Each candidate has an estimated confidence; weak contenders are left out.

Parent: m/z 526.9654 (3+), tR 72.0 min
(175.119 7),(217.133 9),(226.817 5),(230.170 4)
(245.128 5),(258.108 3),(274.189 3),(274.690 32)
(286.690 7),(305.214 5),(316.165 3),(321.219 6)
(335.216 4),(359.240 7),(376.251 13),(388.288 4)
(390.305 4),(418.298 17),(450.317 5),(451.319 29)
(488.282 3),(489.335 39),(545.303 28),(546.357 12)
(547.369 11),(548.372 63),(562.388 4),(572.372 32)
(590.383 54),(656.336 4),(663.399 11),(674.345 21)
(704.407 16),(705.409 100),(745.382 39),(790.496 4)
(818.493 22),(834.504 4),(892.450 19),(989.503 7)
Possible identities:
- [TMTpro]-LATPFAEGEALR (98%)
Mods: a TMTpro tag on the N-terminus | Chemical formula: C65[13C]7H116N16[15N]2O21 | Precursor mass error: +0.4 ppm | Cleavages seen: 10 of 11 | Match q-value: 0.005 | Observed mass: 1577.874 Da
Assignments:
| m/z | ion |
|---|---|
| 175.119 | y1 |
| 217.133 | PF-CO internal |
| 245.128 | PF internal |
| 258.108 | AEG internal |
| 305.214 | intact tag |
| 316.165 | PFA internal |
| 359.240 | y3 |
| 390.305 | a1 |
| 418.298 | b1 |
| 488.282 | y4 |
| 489.335 | b2 |
| 545.303 | y5 |
| 562.388 | a3 |
| 572.372 | b3-H2O |
| 590.383 | b3 |
| 656.336 | y6-H2O |
| 674.345 | y6 |
| 745.382 | y7 |
| 834.504 | b5 |
| 892.450 | y8 |
| 989.503 | y9 |

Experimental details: The digesting enzyme was trypsin. Acquired on Orbitrap Fusion Lumos.